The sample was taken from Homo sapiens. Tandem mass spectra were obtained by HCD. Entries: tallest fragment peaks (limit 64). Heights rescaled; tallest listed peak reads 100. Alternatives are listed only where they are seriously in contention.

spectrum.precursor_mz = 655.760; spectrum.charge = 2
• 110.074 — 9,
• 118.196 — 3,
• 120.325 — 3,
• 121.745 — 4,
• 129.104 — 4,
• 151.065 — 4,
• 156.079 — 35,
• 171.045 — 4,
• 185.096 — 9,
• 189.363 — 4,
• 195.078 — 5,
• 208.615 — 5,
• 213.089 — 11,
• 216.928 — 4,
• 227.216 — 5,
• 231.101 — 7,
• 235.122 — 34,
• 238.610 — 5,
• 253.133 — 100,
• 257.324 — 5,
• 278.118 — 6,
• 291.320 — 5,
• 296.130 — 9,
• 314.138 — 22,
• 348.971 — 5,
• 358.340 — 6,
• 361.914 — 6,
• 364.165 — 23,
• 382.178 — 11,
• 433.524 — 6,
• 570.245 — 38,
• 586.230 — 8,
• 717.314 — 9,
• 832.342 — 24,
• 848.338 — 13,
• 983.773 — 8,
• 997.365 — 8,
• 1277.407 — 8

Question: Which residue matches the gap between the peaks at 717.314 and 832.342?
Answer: The interval measures 115.028 and matches aspartate (D), residue mass 115.027.

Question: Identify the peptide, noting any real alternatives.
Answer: ETTM[Oxidation]DFGMEPH - 0.99

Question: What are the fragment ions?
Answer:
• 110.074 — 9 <immonium H>,
• 118.196 — 3 <?>,
• 120.325 — 3 <?>,
• 121.745 — 4 <?>,
• 129.104 — 4 <?>,
• 151.065 — 4 <?>,
• 156.079 — 35 <y1>,
• 171.045 — 4 <?>,
• 185.096 — 9 <?>,
• 189.363 — 4 <?>,
• 195.078 — 5 <?>,
• 208.615 — 5 <?>,
• 213.089 — 11 <b2-H2O>,
• 216.928 — 4 <?>,
• 227.216 — 5 <?>,
• 231.101 — 7 <b2>,
• 235.122 — 34 <y2-H2O>,
• 238.610 — 5 <?>,
• 253.133 — 100 <y2>,
• 257.324 — 5 <?>,
• 278.118 — 6 <?>,
• 291.320 — 5 <?>,
• 296.130 — 9 <?>,
• 314.138 — 22 <b3-H2O>,
• 348.971 — 5 <?>,
• 358.340 — 6 <?>,
• 361.914 — 6 <?>,
• 364.165 — 23 <y3-H2O>,
• 382.178 — 11 <y3>,
• 433.524 — 6 <?>,
• 570.245 — 38 <y5>,
• 586.230 — 8 <?>,
• 717.314 — 9 <y6>,
• 832.342 — 24 <y7>,
• 848.338 — 13 <?>,
• 983.773 — 8 <?>,
• 997.365 — 8 <?>,
• 1277.407 — 8 <?>

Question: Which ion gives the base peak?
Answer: Identity of m/z 253.133: y2 - the last 2 residues (PH), charge 1+.

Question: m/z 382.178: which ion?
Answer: You are looking at y3 at m/z 382.178, which corresponds to the last 3 residues (EPH), charge 1+.

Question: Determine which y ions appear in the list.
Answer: y1, y2, y3, y5, y6 and y7.

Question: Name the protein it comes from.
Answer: SLAM family member 8 (SLAMF8, Q9P0V8), residues 167 to 177.